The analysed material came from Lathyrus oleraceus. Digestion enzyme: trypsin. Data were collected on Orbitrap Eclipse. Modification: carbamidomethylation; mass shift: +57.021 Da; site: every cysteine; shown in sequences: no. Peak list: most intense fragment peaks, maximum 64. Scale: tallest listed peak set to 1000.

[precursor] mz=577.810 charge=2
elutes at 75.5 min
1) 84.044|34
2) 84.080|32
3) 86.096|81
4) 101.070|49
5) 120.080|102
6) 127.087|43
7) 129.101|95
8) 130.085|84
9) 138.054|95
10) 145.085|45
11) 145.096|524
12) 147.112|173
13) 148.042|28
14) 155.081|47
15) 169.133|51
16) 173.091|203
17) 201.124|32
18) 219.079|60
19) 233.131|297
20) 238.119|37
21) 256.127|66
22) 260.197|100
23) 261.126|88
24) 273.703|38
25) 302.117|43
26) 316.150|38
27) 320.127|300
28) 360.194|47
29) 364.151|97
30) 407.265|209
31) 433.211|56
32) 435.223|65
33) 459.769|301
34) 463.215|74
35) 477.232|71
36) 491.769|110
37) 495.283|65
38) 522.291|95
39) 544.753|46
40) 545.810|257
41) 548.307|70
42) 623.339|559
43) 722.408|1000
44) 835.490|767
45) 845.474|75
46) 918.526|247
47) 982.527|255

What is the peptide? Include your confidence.
TAM(+15.99)IVTDFLK
ID confidence: 0.99
Alternatives: none close

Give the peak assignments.
y1 147.112; y2 260.197; y3 407.265; y4 522.291; y5 623.339; y6 722.408; y7 835.490; y8 982.527; y8²⁺ 491.769; b2 173.091; b3 320.127; b4 433.211; y1-H2O 129.101; y1-NH3 130.085; y8-CH4SO 918.526; y8-CH4SO²⁺ 459.769; b2-H2O 155.081; b3-CH4SO 256.127; b3-H2O 302.117; a2 145.096; p-CH4SO²⁺ 545.810; internal-VT 201.124; internal-AM(+15.99) 219.079; internal-M(+15.99)I-CO 233.131; internal-M(+15.99)I 261.126; internal-VTD 316.150; internal-M(+15.99)IV 360.194; internal-TDF 364.151; internal-VTDF 463.215; internal-TDFL 477.232; K-NH3 immonium 84.080; L/I immonium 86.096; F immonium 120.080